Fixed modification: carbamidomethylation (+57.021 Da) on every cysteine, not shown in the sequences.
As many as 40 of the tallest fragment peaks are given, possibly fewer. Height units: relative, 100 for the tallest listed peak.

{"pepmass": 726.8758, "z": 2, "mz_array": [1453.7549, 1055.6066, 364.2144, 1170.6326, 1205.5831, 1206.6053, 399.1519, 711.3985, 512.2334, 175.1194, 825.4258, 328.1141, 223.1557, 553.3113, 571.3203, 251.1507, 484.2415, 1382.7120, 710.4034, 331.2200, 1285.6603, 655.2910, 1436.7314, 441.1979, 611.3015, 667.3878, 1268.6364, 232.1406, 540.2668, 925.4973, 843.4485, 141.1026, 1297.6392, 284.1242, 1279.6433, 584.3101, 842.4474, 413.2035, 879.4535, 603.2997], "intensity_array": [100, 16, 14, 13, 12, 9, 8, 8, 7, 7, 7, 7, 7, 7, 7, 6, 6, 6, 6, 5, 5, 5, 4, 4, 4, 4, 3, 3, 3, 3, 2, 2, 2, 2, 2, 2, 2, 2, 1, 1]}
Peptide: APDDLVDPVAERR (near certain, 99%)
Formula: C61H101N19O22
Bonds covered: 7 of 12
Protein match: Moesin/ezrin/radixin homolog 1 (LOC113501302, A0A7E5WBV4)
Protein's organism: Trichoplusia ni
Neutral mass: 1451.737 Da
Marked peaks:
- a2, 141.1026
- y1, 175.1194
- b3, 284.1242
- int(PDD), 328.1141
- y2, 331.2200
- y6(2+), 364.2144
- b4, 399.1519
- int(PDDL), 441.1979
- a5, 484.2415
- b5, 512.2334
- int(PDDLV), 540.2668
- int(PVAER), 553.3113
- b6, 611.3015
- int(PDDLVD), 655.2910
- y7-NH3, 825.4258
- y7, 842.4474

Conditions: The study covers Spodoptera frugiperda and Trichoplusia ni. Conditions of this sample: strain: High Five; material: cells; extract: tryptic peptides, high pH reversed-phase prefractionated; method: MaxQuant Andromeda peak list, HCD FTMS. The peptides result from digestion with trypsin. Fragment m/z values are singly charged equivalents where a charge could be assigned, and as recorded otherwise.